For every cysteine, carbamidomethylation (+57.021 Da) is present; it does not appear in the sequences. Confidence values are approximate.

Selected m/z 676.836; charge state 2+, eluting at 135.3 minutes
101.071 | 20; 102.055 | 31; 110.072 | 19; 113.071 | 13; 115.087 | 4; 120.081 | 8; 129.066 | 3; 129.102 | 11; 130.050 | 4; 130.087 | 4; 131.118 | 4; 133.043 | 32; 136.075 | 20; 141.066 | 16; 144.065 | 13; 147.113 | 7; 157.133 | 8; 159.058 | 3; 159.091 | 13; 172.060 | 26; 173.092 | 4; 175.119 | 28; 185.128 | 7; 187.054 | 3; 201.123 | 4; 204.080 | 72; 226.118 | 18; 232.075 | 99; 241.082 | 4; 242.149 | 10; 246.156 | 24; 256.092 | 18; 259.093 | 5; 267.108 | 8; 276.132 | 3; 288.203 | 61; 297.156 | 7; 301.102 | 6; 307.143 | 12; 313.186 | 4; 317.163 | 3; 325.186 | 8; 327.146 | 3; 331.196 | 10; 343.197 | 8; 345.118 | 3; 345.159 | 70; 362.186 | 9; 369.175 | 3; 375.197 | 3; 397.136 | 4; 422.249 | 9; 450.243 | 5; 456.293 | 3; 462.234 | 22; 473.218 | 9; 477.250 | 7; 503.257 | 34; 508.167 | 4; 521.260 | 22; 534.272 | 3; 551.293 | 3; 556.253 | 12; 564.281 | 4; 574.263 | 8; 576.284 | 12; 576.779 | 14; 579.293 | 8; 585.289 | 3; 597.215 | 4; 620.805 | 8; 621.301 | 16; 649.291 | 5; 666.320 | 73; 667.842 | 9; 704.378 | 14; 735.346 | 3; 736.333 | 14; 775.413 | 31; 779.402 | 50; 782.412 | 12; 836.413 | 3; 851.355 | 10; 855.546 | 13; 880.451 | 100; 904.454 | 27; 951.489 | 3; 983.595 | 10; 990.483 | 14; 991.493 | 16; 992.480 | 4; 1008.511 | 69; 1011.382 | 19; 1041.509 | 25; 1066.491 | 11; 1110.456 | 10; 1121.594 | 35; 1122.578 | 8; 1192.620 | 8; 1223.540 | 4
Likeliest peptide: CALQTIYGAEAR, 99%
Explained intensity: 54%; Protein match: Succinate dehydrogenase [ubiquinone] flavoprotein subunit, mitochondrial (SDHA, P31040); Organism: Homo sapiens; Measured neutral mass: 1351.657 Da; Order taken from the database: C1-A2, G8-A9
Labelled peaks:
y1: 175.119
y2: 246.156
y3: 375.197
y5: 503.257
y6: 666.320
y7: 779.402
y8: 880.451
y9: 1008.511
y10: 1121.594
b2: 232.075
b3: 345.159
b4: 473.218
b5: 574.263
y6-NH3: 649.291
y9-NH3: 991.493
b3-H2O: 327.146
b5-H2O: 556.253
a1: 133.043
a2: 204.080
a3: 317.163
internal-GA: 129.066
internal-AL-CO: 157.133
internal-AL: 185.128
internal-LQ: 242.149
internal-ALQ: 313.186
internal-LQT-H2O: 325.186
internal-LQT: 343.197
immonium Q: 101.071
immonium E: 102.055
immonium Y: 136.075

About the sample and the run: Sample source (organism): Homo sapiens. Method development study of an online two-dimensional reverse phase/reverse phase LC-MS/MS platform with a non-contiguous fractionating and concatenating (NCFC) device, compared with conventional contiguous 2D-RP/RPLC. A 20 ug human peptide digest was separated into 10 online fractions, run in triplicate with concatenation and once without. Fragmented using HCD.